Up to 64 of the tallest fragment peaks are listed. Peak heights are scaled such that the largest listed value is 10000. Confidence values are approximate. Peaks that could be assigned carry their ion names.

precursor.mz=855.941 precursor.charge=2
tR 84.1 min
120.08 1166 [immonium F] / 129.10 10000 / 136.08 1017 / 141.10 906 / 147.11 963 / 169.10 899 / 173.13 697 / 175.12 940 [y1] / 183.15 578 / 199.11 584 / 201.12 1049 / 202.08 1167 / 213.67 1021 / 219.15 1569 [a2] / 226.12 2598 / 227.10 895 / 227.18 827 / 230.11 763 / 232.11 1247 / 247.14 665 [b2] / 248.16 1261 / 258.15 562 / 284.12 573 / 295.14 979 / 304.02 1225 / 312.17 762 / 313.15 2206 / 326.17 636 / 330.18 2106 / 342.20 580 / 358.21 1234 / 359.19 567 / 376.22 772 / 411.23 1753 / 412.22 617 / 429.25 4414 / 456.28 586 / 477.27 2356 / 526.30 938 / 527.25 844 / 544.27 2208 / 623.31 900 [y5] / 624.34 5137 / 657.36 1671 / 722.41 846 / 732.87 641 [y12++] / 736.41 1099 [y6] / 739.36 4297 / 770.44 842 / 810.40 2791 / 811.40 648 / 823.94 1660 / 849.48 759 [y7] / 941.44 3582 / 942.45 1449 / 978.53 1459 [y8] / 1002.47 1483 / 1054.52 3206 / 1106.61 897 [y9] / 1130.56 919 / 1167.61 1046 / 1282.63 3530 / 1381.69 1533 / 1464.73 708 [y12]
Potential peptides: {"FVNDEKEIIFVSDR": "90%"}
Mods: none | Formula: C77H119N19O25 | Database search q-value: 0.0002 | Taxon: Helicobacter cinaedi | Observed mass: 1709.867 Da

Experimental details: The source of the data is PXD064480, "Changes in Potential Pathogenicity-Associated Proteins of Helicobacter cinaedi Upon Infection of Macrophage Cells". Sample origin: Helicobacter cinaedi CCUG 18818 = ATCC BAA-847. Sample conditions: strain: ATCC BAA-847. Proteins were digested with trypsin. Acquisition instrument: Q Exactive HF.